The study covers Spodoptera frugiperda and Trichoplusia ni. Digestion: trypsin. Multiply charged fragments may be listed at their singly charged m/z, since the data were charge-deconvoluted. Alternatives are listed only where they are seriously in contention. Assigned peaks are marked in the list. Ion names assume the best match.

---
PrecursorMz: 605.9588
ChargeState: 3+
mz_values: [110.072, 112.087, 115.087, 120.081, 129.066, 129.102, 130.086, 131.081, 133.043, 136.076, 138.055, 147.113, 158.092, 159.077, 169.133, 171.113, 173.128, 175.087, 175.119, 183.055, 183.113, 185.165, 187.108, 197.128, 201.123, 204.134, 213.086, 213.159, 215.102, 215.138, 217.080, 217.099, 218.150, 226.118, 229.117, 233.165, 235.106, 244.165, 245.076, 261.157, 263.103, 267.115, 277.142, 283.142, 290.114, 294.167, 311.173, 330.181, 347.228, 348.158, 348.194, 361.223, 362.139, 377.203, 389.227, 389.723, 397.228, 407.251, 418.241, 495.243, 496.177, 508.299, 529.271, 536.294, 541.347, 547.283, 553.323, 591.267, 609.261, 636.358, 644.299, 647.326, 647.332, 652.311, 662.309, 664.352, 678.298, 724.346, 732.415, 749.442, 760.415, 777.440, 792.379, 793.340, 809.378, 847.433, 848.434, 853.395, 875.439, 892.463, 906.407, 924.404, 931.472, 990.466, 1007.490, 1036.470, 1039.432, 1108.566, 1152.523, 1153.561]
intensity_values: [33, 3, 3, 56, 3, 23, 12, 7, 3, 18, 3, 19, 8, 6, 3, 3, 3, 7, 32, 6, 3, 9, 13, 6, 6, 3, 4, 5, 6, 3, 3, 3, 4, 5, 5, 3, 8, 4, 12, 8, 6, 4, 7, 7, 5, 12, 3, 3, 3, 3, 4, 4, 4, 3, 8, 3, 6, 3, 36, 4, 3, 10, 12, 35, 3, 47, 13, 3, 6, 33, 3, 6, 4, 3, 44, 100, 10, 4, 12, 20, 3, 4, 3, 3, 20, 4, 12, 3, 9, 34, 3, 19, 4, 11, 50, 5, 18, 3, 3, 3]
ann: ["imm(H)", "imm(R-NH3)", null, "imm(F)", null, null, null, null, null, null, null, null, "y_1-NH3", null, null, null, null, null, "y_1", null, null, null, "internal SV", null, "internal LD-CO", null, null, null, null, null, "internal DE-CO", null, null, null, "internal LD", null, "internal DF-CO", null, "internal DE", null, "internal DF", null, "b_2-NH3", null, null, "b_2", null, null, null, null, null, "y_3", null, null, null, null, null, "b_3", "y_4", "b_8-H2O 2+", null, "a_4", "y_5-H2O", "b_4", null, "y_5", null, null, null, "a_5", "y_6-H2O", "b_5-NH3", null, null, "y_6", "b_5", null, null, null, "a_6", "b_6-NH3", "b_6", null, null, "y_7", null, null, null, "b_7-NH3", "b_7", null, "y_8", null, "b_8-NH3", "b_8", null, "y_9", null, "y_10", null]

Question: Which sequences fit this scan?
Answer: HRLEQLDDFDEGSVR
Probability: 99%